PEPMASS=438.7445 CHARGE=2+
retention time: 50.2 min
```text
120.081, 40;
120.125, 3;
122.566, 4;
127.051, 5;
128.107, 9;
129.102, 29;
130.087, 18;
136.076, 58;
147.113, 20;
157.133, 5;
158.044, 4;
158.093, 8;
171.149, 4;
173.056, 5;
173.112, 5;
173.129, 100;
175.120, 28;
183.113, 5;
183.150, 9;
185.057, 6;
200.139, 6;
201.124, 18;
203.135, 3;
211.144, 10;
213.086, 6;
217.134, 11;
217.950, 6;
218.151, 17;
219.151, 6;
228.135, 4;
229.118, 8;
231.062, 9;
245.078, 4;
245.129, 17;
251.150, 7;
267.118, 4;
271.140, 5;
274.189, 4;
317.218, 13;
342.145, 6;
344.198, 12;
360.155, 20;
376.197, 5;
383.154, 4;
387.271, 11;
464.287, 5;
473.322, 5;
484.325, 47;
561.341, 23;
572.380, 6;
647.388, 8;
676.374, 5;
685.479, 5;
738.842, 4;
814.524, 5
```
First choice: SIDPFVAK (0.99)
Chemical formula: C41H65N9O12; Precursor mass error: -0.9 ppm; Cleavages seen: 6 of 7; Protein match: Plasmid-related regulatory protein (PMI2453, B4EWS0); Position in protein: 158-165; Species: Proteus mirabilis; Order not shown by the fragments: S1-I2
Fragment assignments: 173.129 [a2], 120.081 [imm(F)], 129.102 [y1-H2O], 561.341 [y5], 147.113 [y1], 360.155 [internal DPF], 201.124 [b2], 130.087 [y1-NH3], 218.151 [y2], 317.218 [y3], 344.198 [internal PFV], 200.139 [y2-H2O], 676.374 [y6], 183.113 [b2-H2O], 464.287 [y4]

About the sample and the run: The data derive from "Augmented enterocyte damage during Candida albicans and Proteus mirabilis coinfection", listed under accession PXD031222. The study's record names Candida albicans and Proteus mirabilis HI4320. The sample: strain: HI4320; medium: KBM cell culture medium; treatment: none (unconditioned medium); time: 5 h. Cleaved with trypsin. Run on Q Exactive HF.